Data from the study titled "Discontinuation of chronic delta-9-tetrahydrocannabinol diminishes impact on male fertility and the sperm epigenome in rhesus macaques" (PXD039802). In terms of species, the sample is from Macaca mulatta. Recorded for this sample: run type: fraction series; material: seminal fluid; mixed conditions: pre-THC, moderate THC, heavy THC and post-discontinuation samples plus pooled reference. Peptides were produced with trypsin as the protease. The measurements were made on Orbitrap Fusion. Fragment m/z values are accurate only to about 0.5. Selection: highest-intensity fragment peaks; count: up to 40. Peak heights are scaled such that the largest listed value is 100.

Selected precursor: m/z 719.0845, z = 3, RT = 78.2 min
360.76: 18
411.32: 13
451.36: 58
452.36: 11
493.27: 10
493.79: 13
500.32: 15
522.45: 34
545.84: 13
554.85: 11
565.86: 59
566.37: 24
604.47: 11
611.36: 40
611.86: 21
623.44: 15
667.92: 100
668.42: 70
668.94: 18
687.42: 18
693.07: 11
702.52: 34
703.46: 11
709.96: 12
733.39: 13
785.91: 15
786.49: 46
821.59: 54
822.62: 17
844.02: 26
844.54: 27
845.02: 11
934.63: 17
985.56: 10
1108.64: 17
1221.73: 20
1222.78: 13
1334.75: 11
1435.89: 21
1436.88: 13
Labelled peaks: {"b9++": 667.92, "y1": 451.36, "y5": 821.59, "b8++": 611.36, "y2": 522.45, "y4-H2O": 702.52, "b13-H2O++": 844.02, "b10": 1435.89, "b8": 1221.73, "y4++": 360.76, "b7": 1108.64, "y5 13C": 822.62, "y6": 934.63, "y3": 623.44, "b8 13C": 1222.78, "b10 13C": 1436.88, "b7-H2O++": 545.84, "y5++": 411.32, "b4": 733.39, "y1 13C": 452.36, "b3 or y8++": 604.47, "b9": 1334.75, "b7++": 554.85}
Sequence: (+304.21)-SIVENTC(+57.02)IITPTAK(+304.21)
Match confidence: 99%
Calculated monoisotopic mass: 2154.2215 Da
Mass error: +4.7 ppm
Protein's organism: Macaca mulatta
Peptide ends: one end was not made by the enzyme
Order taken from the database: S1-E4, N5-C7